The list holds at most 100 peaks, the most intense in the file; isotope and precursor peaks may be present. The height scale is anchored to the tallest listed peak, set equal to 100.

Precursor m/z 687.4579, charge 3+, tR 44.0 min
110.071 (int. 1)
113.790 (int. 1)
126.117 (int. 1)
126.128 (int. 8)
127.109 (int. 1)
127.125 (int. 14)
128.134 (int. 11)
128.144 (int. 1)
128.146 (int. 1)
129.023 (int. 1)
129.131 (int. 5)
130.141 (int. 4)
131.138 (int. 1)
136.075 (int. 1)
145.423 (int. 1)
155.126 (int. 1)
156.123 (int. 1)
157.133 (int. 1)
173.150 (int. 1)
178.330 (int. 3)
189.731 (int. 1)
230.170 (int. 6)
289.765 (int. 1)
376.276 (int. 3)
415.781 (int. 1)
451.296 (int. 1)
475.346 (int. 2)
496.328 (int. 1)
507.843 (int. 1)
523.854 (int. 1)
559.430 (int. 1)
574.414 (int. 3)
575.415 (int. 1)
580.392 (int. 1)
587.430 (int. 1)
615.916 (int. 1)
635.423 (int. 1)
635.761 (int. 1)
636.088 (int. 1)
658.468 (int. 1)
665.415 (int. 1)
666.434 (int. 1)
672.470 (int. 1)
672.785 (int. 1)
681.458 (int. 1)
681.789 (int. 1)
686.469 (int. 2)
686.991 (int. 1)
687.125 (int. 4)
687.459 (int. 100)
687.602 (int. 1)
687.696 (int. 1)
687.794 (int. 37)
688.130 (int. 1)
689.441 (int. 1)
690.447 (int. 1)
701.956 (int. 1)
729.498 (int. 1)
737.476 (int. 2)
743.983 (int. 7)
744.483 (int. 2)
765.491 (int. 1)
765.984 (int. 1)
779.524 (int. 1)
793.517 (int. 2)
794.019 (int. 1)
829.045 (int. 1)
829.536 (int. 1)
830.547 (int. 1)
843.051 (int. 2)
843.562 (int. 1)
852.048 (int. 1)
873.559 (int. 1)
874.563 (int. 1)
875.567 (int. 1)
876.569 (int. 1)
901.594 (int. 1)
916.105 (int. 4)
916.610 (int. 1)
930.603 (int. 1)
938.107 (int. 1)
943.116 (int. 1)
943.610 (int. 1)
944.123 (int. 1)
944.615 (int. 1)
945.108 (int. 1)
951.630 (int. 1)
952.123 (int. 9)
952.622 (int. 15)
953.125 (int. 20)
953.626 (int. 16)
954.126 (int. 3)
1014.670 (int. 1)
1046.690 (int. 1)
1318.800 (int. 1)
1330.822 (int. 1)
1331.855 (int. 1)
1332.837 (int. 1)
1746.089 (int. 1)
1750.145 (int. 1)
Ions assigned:
376.276  y1
475.346  y2
574.414  y3
689.441  y4
1046.690  y5
523.854  y5^2
580.392  y6^2
615.916  y7^2
1331.855  y8
666.434  y8^2
701.956  y9^2
737.476  y10^2
587.430  b1
658.468  b2
729.498  b3
830.547  b4
415.781  b4^2
901.594  b5
451.296  b5^2
1014.670  b6
507.843  b6^2
743.983  b8^2
793.517  b9^2
843.051  b10^2
559.430  a1
681.458  precursor-H2O^3
687.459  precursor^3
230.170  intact tag
126.117  reporter
126.128  reporter
127.125  reporter
128.134  reporter
129.131  reporter
130.141  reporter
131.138  reporter
575.415  y3 13C
681.789  precursor-H2O^3 13C
687.794  precursor^3 13C
688.130  precursor^3 13C2
690.447  y4 13C
744.483  b8^2 13C
794.019  b9^2 13C
Possible identities:
1. [+229.1629]-K[+229.1629]AATALK[+229.1629]DVVK[+229.1629]	0.99
Modifications: a TMT 6/10/11-plex tag on the N-terminus, a TMT 6/10/11-plex tag on K1, a TMT 6/10/11-plex tag on K7 and a TMT 6/10/11-plex tag on K11
Calculated monoisotopic mass: 2059.3540 Da
Precursor error: -1.1 ppm
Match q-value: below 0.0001
Measured neutral mass: 2059.352 Da
Residues the ladder does not order: none

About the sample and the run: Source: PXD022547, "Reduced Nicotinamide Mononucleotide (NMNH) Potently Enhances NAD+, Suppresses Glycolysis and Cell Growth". Organism of origin: Homo sapiens. Conditions of this sample: material: cultured cells. The peptides come from proteins digested with trypsin. The instrument in this experiment was Orbitrap Fusion Lumos; ions were fragmented by HCD.